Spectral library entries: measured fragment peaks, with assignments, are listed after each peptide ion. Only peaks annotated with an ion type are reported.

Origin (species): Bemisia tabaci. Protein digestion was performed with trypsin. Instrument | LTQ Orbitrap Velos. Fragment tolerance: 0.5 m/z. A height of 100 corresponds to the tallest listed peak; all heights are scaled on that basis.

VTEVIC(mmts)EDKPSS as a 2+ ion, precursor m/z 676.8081
[
#1 290.28 [15%] [y3]
#2 418.41 [10%] [y4]
#3 429.42 [22%] [b4]
#4 430.39 [4%] [b4 iso1]
#5 514.36 [11%] [a5]
#6 524.30 [15%] [b5-H2O]
#7 533.27 [13%] [y5]
#8 534.26 [4%] [y5 iso1]
#9 542.28 [32%] [b5]
#10 543.30 [4%] [b5 iso1]
#11 576.96 [12%] [y10++]
#12 624.36 [10%] [b11++]
#13 627.39 [4%] [y11++]
#14 662.27 [22%] [y6]
#15 667.67 [38%] [precursor-H2O++]
#16 691.36 [6%] [b6]
#17 793.28 [5%] [y7-H2O]
#18 811.26 [100%] [y7]
#19 812.29 [26%] [y7 iso1]
#20 820.39 [14%] [b7]
#21 821.50 [3%] [b7 iso1]
#22 906.37 [3%] [y8-H2O]
#23 924.28 [56%] [y8]
#24 925.28 [16%] [y8 iso1]
#25 935.32 [22%] [b8]
#26 936.38 [4%] [b8 iso1]
#27 1023.32 [13%] [y9]
#28 1024.35 [4%] [y9 iso1]
#29 1063.32 [33%] [b9]
#30 1064.28 [14%] [b9 iso1]
#31 1152.34 [13%] [y10]
#32 1153.38 [5%] [y10 iso1]
]
Confidence in the match: 99%

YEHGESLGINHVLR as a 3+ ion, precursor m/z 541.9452
[
#1 265.21 [3%] [a2]
#2 430.33 [6%] [b3]
#3 444.86 [100%] [y12+++]
#4 524.37 [15%] [y4]
#5 525.30 [3%] [y4 iso1]
#6 597.99 [29%] [y11++]
#7 619.42 [4%] [b11++]
#8 638.35 [9%] [y5]
#9 639.35 [3%] [y5 iso1]
#10 666.50 [34%] [y12++]
#11 668.93 [2%] [b12++]
#12 808.48 [4%] [y7]
#13 809.41 [2%] [y7 iso1]
#14 873.35 [5%] [b8]
#15 874.28 [2%] [b8 iso1]
]
Confidence in the match: 99%